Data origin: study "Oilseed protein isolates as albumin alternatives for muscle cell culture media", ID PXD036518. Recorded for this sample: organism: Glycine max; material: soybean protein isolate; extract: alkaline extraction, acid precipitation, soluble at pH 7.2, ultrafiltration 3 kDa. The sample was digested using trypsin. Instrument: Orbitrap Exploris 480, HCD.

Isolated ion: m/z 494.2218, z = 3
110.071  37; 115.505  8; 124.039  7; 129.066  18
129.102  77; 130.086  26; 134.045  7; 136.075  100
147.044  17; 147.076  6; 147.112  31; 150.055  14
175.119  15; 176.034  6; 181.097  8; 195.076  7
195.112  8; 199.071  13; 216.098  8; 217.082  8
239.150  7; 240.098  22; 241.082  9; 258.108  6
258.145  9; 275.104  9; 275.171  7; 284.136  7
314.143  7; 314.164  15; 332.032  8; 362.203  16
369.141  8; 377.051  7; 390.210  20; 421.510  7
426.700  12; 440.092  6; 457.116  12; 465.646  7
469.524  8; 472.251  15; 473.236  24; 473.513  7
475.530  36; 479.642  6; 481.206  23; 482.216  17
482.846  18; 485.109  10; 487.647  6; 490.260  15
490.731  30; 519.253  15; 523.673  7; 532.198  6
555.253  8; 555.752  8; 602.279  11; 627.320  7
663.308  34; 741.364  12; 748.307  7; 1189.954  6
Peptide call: KESQESEGSESQR - strong
Modified residues: none
Precursor mass error: -0.1 ppm
Matched intensity: 13%
Bonds covered: 7 of 12
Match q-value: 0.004
Interpreted peaks: 175.119: y1, 390.210: y3, 519.253: y4, 663.308: y6, 258.145: b2, 473.236: b4, 602.279: b5